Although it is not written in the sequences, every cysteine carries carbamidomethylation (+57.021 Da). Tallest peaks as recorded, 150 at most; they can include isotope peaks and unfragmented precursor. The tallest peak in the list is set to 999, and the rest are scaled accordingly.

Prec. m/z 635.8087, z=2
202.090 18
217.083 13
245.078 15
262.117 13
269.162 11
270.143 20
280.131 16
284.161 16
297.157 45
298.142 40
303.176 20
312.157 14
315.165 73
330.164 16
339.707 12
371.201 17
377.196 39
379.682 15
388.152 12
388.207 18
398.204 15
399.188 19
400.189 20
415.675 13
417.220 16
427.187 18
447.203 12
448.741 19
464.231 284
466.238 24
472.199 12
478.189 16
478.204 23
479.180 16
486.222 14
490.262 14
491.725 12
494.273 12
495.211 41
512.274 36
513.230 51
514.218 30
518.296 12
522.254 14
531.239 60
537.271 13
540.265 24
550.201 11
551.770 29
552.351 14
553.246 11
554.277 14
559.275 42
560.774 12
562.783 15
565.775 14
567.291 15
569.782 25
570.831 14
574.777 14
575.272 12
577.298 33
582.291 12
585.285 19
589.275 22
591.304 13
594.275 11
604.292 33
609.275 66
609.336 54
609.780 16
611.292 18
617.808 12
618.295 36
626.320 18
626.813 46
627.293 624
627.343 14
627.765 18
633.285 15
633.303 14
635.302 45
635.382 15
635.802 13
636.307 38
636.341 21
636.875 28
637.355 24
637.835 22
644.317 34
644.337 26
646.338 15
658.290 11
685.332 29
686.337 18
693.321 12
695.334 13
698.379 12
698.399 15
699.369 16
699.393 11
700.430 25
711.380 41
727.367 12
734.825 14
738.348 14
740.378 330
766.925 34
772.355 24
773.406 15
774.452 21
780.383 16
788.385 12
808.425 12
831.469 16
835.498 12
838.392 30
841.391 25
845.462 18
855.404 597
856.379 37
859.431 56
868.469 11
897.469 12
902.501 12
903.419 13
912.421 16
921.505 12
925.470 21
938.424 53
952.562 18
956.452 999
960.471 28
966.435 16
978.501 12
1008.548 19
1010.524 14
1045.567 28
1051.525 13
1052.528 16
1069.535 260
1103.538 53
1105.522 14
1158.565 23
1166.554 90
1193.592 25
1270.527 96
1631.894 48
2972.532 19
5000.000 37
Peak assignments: 377.196 = y3 +AMR | 464.231 = y4 +S | 627.293 = y5 +Y | 740.378 = y6 +L | 855.404 = y7 +D | 956.452 = y8 +T | 1069.535 = y9 +L | 315.165 = b3 +NSL | 531.239 = b5 +TD | 447.203 = y4-NH3 | 609.275 = y5-H2O | 1051.525 = y9-H2O | 569.782 = y10-H2O++ | 297.157 = b3-H2O | 298.142 = b3-NH3 | 398.204 = b4-H2O | 399.188 = b4-NH3 | 513.230 = b5-H2O | 514.218 = b5-NH3 | 626.320 = b6-H2O | 217.083 = internal TD | 312.157 = internal LTD-H2O | 330.164 = internal LTD | 1052.528 = y9-H2O 13C
Top candidate: NSLTDLYSAMR
Reliability: secure
PTMs: none
Molecular formula: C53H87N15O19S
Precursor mass error: +0.4 ppm
Backbone bonds with an ion: 7 of 10
Precursor neutral mass: 1269.603 Da

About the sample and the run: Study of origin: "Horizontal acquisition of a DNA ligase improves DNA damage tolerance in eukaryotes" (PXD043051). Sample organism: Adineta vaga. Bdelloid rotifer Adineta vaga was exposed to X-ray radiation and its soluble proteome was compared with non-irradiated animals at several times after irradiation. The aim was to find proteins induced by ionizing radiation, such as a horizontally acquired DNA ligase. Recorded for this sample: material: whole animal soluble protein extract. Digestion of the proteins employed trypsin. Instrument used: timsTOF Pro.